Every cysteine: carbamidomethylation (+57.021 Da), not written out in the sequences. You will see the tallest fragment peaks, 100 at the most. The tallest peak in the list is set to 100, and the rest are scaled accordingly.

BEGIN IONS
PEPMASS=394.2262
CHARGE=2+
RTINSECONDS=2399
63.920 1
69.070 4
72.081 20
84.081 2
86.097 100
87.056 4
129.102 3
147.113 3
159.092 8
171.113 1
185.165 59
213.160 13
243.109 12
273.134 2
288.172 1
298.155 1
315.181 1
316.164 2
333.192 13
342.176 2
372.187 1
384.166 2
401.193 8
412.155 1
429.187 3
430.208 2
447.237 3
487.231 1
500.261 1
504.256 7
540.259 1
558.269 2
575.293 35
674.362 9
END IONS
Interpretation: IVAGNWK
Match confidence: firm, 99%
Other candidates: none close
Modifications: none
Precursor error: -1.2 ppm
Bond coverage: 6 of 6
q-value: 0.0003
Measured neutral mass: 786.438 Da
Annotated peaks: 72.081 imm V; 84.081 imm K-NH3; 86.097 imm L/I; 87.056 imm N; 129.102 y1-H2O+; 147.113 y1+; 159.092 imm W; 171.113 internal VA; 185.165 a2+; 213.160 b2+; 243.109 internal AGN; 315.181 y2-H2O+; 316.164 y2-NH3+; 333.192 y2+; 342.176 internal VAGN; 429.187 internal AGNW; 430.208 y3-NH3+; 447.237 y3+; 487.231 y4-NH3+; 504.256 y4+; 558.269 y5-NH3+; 575.293 y5+; 674.362 y6+

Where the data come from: The sample comes from Segatella baroniae B14. The sample: strain: B14; material: cells; medium: M2-B. Proteolysis: trypsin. The mass spectrometer used was Q Exactive HF, with HCD as the fragmentation method.